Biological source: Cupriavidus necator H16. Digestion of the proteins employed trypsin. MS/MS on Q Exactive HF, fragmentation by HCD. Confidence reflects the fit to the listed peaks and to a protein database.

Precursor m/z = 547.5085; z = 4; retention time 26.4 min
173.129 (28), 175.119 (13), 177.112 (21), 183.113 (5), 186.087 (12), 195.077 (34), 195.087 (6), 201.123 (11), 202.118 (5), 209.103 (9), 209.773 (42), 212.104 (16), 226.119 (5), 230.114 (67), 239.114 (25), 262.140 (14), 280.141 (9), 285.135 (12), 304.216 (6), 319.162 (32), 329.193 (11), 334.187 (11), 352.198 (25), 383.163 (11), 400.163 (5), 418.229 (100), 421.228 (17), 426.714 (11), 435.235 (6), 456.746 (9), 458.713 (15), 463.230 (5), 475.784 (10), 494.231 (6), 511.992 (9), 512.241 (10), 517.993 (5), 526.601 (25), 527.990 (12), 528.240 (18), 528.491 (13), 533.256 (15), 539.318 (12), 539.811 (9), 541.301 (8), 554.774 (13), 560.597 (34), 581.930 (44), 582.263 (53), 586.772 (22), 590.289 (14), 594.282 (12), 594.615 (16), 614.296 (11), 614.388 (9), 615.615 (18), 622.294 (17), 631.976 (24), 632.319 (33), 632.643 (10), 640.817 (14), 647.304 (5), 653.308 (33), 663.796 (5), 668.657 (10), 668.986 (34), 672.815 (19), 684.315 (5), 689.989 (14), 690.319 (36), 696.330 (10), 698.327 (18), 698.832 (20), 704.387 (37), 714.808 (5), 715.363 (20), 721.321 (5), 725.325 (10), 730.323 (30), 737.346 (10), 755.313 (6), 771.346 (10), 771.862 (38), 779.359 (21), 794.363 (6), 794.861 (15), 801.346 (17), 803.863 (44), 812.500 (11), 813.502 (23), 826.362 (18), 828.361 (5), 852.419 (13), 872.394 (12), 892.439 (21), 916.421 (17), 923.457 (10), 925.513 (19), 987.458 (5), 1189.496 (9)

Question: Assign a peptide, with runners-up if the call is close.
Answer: TQLTHFDTAGQAHM[Oxidation]VDVGDK
Estimated probability: 99%
Runners-up: n/a

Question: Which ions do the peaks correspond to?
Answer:
418.229: y4
230.114: b2
582.263: y16^3+ isotope
803.863: y15^2+
581.930: y16^3+
771.862: y15-64^2+
653.308: y18^3+
632.319: y6
319.162: y3
730.323: y14^2+
352.198: internal-LTH
586.772: y11^2+
779.359: y7
715.363: y7-64
698.832: y14-64^2+ isotope
672.815: y13^2+
528.240: b10-17^2+
698.327: y14-64^2+
615.615: y17^3+
622.294: y12^2+
916.421: y8
212.104: b2-18
458.713: y8^2+
533.256: y5
794.861: y15-18^2+
590.289: y12-64^2+
262.140: y2
640.817: y13-64^2+
554.774: y11-64^2+
852.419: y8-64
872.394: y16^2+
426.714: y8-64^2+
334.187: internal-LTH-18
923.457: y9-64
494.231: y9^2+
202.118: a2
987.458: y9
400.163: internal-HFD
721.321: y14-18^2+

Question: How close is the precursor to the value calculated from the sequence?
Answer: Against the calculated m/z of 547.5088, the error is -0.6 ppm.